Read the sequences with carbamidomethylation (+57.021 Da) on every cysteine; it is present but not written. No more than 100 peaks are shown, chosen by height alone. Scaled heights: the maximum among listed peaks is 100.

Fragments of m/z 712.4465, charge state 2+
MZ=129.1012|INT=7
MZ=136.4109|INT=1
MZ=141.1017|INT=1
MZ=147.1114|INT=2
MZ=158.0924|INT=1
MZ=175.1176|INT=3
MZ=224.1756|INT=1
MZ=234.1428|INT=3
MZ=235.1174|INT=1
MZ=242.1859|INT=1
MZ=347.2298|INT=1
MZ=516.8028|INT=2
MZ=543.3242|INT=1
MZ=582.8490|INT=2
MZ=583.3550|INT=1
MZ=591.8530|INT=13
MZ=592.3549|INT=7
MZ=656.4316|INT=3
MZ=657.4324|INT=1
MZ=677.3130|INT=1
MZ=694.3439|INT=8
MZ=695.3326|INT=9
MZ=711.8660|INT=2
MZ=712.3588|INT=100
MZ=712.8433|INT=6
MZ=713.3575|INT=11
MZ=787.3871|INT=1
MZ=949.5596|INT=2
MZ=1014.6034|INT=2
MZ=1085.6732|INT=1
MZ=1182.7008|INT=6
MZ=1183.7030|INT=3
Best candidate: KLPATEKPVLLSK
Assignment confidence: 99%
Other candidates: none close
Modified residues: none
Chemical formula: C66H118N16O18
Calculated mass: 1422.8810 Da
Mass error: -1.8 ppm
Share of listed intensity explained: 27%
Protein match: Hypoxia up-regulated protein 1 (HYOU1, Q9Y4L1)
Residues: 877-889
Protein's organism: Homo sapiens
Neutral mass: 1422.878 Da
Peptide ends: one end was not made by the enzyme
Annotation: [(147.1114, "y1+"), (234.1428, "y2+"), (347.2298, "y3+"), (656.4316, "y6+"), (1014.6034, "y9+"), (1085.6732, "y10+"), (543.3242, "y10++"), (1182.7008, "y11+"), (591.8530, "y11++"), (242.1859, "b2+"), (129.1012, "y1-H2O+"), (582.8490, "y11-H2O++"), (224.1756, "b2-H2O+"), (583.3550, "y11-H2O++ isotope"), (592.3549, "y11++ isotope"), (657.4324, "y6+ isotope"), (1183.7030, "y11+ isotope")]

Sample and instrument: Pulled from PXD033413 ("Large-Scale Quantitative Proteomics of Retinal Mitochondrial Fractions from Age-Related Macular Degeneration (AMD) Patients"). The sample derives from Homo sapiens. Sample details: material: retinal pigment epithelium, organelle-enriched fraction; clinical group: early AMD (Minnesota Grading System stage 2). The enzyme used for digestion was trypsin. The data come from Orbitrap Fusion Lumos.